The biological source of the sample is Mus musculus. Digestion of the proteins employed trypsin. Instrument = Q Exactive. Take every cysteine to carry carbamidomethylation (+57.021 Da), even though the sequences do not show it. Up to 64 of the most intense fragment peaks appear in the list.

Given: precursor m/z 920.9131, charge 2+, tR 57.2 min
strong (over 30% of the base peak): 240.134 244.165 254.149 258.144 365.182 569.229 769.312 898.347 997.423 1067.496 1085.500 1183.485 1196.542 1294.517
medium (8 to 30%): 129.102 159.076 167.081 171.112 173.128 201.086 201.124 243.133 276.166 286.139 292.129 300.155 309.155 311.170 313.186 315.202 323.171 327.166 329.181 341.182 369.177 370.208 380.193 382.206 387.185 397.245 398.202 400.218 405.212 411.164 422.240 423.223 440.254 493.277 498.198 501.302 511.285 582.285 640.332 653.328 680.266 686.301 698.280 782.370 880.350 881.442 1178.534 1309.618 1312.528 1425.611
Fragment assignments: y2 +PK (244.165), y3 +S(+79.97) (411.164), y4 +S (498.198), y5 +A (569.229), y6 +E (698.280), y7 +A (769.312), y8 +E (898.347), y9 +V (997.423), y11 +GE (1183.485), y12 +E (1312.528), y13 +L (1425.611), b2 +AS (159.076), b4 +LG (329.181), y1-H2O (129.102), y3-H3PO4 (313.186), y4-H3PO4 (400.218), y6-H2O (680.266), y8-H2O (880.350), y11-H3PO4 (1085.500), y12-H2O (1294.517), b3-H2O (254.149), b4-H2O (311.170), b5-H2O (398.202), b6-H2O (511.285), b7-H2O (640.332), int LG (171.112), int SL-CO (173.128), int EA (201.086), int SL (201.124), int SLG-H2O (240.134), int LE (243.133), int SLG (258.144), int GEV (286.139), int LEG (300.155), int GSLE (387.185)
Proposed sequence: ASLGSLEGEVEAEASS(+79.97)PK (near certain, 99%)
Modified residues: phosphorylation on S16 | Molecular formula: C73H122N19O34P | Calculated mass: 1839.8139 Da | Explained intensity: 62% | Backbone bonds with an ion: 13 of 17 | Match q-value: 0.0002 | Source protein: AHNAK nucleoprotein (Ahnak, E9Q616) | Position in protein: 5521-5538 | Residues the ladder does not order: A1-S2, L3-G4, G8-E9, P17-K18